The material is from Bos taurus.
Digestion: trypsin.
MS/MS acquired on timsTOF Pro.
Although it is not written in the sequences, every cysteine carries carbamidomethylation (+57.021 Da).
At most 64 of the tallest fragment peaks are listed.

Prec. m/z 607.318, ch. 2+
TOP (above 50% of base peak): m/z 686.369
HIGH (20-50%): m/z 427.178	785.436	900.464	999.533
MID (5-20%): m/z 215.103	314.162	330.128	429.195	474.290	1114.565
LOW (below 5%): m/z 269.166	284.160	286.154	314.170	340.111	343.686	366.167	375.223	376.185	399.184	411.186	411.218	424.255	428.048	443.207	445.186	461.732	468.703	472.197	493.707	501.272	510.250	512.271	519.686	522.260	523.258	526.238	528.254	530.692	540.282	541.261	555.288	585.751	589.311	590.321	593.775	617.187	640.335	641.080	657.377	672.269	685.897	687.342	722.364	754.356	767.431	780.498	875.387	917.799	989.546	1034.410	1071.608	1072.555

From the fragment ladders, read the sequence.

The precursor, m/z 607.318 with charge state 2+, has neutral mass 1212.621 Da.

y series, read from the C-terminus, starting from water plus a proton (19.018):
y(n) 375.223: +356.205 = a gap, left open
y(n) 474.290: +99.067 = V
y(n) 589.311: +115.021 = D
y(n) 686.369: +97.058 = P
y(n) 785.436: +99.067 = V
y(n) 900.464: +115.028 = D
y(n) 999.533: +99.069 = V
y(n) 1114.565: +115.032 = D
MH+ minus the last y ion: 99.06 = V

b ladder from the N-terminus, baseline proton = 1.007:
b2 215.103: +214.096 = perhaps D + V (order unknown)
b3 314.170: +99.067 = V
b4 429.195: +115.025 = D

What the steps support is VDVDVPDV(356.205 Da); they leave the rest open.

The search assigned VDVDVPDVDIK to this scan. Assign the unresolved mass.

- DIK: calculated 356.206, observed 356.205
Total: 1212.624 Da calculated, 1212.621 Da from the precursor.

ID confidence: 99%
Fragment annotation: {"686.369": "y6", "900.464": "y8", "785.436": "y7", "427.178": "DVPD internal", "999.533": "y9", "429.195": "b4", "1114.565": "y10", "330.128": "DVD internal", "474.290": "y4", "215.103": "b2", "314.170": "b3", "589.311": "y5", "375.223": "y3", "343.686": "y6^2", "286.154": "y5-H2O^2", "767.431": "y7-H2O", "510.250": "b5-H2O", "411.186": "b4-H2O"}